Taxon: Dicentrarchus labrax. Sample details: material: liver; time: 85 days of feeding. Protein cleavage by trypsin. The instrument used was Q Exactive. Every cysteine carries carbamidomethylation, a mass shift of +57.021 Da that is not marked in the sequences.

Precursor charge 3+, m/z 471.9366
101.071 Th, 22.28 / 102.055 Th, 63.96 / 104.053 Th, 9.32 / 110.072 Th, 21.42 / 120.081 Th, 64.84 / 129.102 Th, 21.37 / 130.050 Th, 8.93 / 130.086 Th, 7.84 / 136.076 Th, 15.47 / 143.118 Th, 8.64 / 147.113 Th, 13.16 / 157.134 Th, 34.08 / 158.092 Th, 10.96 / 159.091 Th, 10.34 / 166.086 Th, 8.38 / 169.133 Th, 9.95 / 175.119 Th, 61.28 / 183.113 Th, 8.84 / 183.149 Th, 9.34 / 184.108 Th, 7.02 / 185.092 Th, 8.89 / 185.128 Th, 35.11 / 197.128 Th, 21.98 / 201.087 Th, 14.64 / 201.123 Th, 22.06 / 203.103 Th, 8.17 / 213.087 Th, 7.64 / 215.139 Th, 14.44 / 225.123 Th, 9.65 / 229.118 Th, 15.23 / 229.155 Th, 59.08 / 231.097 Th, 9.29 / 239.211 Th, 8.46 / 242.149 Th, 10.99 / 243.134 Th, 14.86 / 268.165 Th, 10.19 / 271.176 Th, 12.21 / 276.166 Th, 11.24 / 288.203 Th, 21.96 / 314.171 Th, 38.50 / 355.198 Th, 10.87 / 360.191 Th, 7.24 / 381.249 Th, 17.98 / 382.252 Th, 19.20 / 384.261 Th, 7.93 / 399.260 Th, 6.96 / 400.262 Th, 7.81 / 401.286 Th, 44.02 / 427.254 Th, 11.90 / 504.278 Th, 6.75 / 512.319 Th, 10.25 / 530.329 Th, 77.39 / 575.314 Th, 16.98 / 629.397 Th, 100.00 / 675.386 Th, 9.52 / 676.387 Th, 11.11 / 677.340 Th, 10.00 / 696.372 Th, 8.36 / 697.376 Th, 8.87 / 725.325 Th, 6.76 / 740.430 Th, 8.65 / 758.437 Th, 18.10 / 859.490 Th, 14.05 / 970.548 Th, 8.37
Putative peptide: LAELQTEVELLR
Certainty: 0.99
Bonds covered: 10 of 11 | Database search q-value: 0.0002 | Source protein: Zgc:85777 (zgc:85777, A0A8P4FYT5) | Location: 336-347 | Observed mass: 1412.788 Da | Order not shown by the fragments: L1-A2
Assignments: imm Q 101.07, imm E 102.06, a2 157.13, y1-NH3 158.09, y1 175.12, b2 185.13, internal-AE 201.09, internal-EV-CO 201.12, internal-TE-CO 203.10, internal-TE-H2O 213.09, internal-EL-CO 215.14, internal-EL-H2O 225.12, internal-EV 229.12, internal-TE 231.10, internal-LQ 242.15, internal-EL 243.13, y2-NH3 271.18, y2 288.20, b3 314.17, y3-NH3 384.26, a4 399.26, y3 401.29, b4 427.25, y4-H2O 512.32, y4 530.33, y5 629.40, y6-H2O 740.43, y6 758.44, y7 859.49